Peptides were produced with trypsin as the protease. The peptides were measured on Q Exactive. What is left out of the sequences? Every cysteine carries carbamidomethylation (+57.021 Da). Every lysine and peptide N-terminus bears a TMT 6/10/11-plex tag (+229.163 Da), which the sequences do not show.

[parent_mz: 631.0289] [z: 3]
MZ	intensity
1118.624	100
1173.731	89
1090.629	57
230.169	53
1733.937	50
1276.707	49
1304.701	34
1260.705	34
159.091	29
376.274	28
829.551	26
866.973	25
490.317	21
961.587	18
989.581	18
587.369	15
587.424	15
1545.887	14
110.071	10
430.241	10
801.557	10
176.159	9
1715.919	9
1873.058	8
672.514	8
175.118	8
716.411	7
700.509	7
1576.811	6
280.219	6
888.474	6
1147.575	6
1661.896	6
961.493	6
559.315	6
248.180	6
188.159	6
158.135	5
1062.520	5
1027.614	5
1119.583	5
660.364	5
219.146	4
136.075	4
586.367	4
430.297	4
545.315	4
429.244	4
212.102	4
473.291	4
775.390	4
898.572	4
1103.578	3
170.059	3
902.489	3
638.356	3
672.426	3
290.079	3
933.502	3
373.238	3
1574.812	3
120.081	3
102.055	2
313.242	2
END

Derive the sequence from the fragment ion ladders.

Taking the precursor at m/z 631.0289 with its charge of 3+, we get a neutral mass of 1890.065 Da.

The y ladder begins at 19.018 (water plus a proton) and is read from the C-terminus:
y1 376.274: +357.256 = K(+229.16)
y2 490.317: +114.043 = N
y3 587.369: +97.052 = P
y5 902.489: +315.120 = a gap, perhaps E + W
y6 1062.520: +160.031 = C(+57.02)
Going from the last y ion to the whole peptide (MH+): 828.55 = unidentified residues

b series, read from the N-terminus, beginning at a proton (1.007):
b1 587.424: +586.417 = K(+229.16) with the terminal +229.16
b2 700.509: +113.085 = L/I
b3 829.551: +129.042 = E
b4 989.581: +160.030 = C(+57.02)
b5 1118.624: +129.043 = E
b6 1304.701: +186.077 = W
MH+ minus water minus the last b ion: 568.36 = unidentified residues

Matched peptide: KLECEWPNK. Calculated mass: 1890.064 Da. The ladders do not distinguish L from I.

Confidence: very high
Fragment annotation: 102.06 -> Imm-E, 159.09 -> Imm-W, 230.17 -> cleaved tag, 376.27 -> y1, 473.29 -> y2-NH3, 490.32 -> y2, 587.37 -> y3, 587.42 -> b1, 672.51 -> a2, 700.51 -> b2, 801.56 -> a3, 829.55 -> b3, 902.49 -> y5, 961.59 -> a4, 989.58 -> b4, 1062.52 -> y6, 1090.63 -> a5, 1118.62 -> b5, 1276.71 -> a6, 1304.70 -> b6